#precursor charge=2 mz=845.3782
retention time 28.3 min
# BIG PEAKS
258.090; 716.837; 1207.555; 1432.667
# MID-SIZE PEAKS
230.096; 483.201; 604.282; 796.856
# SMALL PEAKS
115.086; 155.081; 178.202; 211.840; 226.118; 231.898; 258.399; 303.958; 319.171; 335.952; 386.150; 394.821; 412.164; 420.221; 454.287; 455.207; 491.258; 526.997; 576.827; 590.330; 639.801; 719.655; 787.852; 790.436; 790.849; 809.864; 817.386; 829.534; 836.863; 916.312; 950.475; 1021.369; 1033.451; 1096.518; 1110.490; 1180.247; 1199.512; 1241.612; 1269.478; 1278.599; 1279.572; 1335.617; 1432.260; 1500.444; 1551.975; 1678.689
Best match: PC(cam)PGAPC(cam)C(cam)SLVATGSR
Reliability: almost certain, 99%
Monoisotopic mass: 1688.7433 Da
Mass error: -0.8 ppm
Explained intensity: 88%
Bond coverage: 12 of 15
Precursor neutral mass: 1688.742 Da
Order not fixed by the main ion series: S9-L10, G14-R16
Interpreted peaks:
155.08: int(PG)
226.12: int(PGA)
230.10: a2
258.09: b2
319.17: y3
386.15: int(C(cam)PGA)
412.16: b4
420.22: y4
455.21: a5
483.20: b5
491.26: y5
590.33: y6
604.28: y11++
639.80: y12++
716.84: y14++
787.85: y15-H2O++
790.44: y8
796.86: y15++
836.86: precursor-NH3++
950.48: y9
1110.49: y10
1199.51: b11
1207.56: y11
1278.60: y12
1335.62: y13
1432.67: y14

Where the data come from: Experimental condition: run type: standard. Peptide fragmentation: HCD. The peptides are synthetic standards.